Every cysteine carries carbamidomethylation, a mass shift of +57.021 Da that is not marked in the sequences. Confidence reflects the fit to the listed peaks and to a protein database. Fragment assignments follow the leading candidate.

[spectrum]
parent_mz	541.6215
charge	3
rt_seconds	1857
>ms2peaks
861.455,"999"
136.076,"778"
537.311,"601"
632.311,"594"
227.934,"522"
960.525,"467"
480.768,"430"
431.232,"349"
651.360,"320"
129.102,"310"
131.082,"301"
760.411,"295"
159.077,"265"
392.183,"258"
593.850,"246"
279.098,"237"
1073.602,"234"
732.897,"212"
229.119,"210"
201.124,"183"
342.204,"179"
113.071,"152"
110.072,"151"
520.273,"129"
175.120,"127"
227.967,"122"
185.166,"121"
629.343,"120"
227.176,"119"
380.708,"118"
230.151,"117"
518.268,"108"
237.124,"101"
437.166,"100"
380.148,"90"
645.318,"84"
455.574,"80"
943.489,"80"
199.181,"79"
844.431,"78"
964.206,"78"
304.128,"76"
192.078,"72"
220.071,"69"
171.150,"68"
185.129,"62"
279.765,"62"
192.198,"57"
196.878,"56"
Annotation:
m/z 175.120: y(1)
m/z 518.268: y(4)
m/z 632.311: y(5)
m/z 760.411: y(6)
m/z 380.708: y(6)++
m/z 861.455: y(7)
m/z 431.232: y(7)++
m/z 960.525: y(8)
m/z 480.768: y(8)++
m/z 1073.602: y(9)
m/z 537.311: y(9)++
m/z 593.850: y(10)++
m/z 651.360: y(11)++
m/z 732.897: y(12)++
m/z 159.077: b(2)
m/z 437.166: b(4)
m/z 844.431: y(7)-NH3
m/z 943.489: y(8)-NH3
m/z 304.128: b(3)-H2O
m/z 645.318: b(6)-H2O
m/z 131.082: a(2)
m/z 199.181: int(IL-CO)
m/z 201.124: int(VT)
m/z 227.176: int(IL)
m/z 229.119: int(DI)
m/z 230.151: int(TK)
m/z 279.098: int(YD)
m/z 342.204: int(DIL)
m/z 380.148: int(TYD)
m/z 392.183: int(YDI)
m/z 136.076: Imm-Y
Possible sequences:
1. GTYDILVTKNNQTR (99%)
Molecular formula: C69H115N21O24; Calculated monoisotopic mass: 1621.8424 Da; Bonds covered: 10 of 13; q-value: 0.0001; From protein: cAMP-dependent protein kinase type II-alpha regulatory subunit (LOC101704092, G5C9G1); Protein positions: 173-186; Taxon: Heterocephalus glaber; Measured neutral mass: 1621.843 Da

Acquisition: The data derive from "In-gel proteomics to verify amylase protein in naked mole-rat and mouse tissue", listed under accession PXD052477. The study's record names Mus musculus and Heterocephalus glaber. Sample details: extract: in-gel tryptic digest. The protease used was trypsin. Setup: Orbitrap Exploris 480, HCD.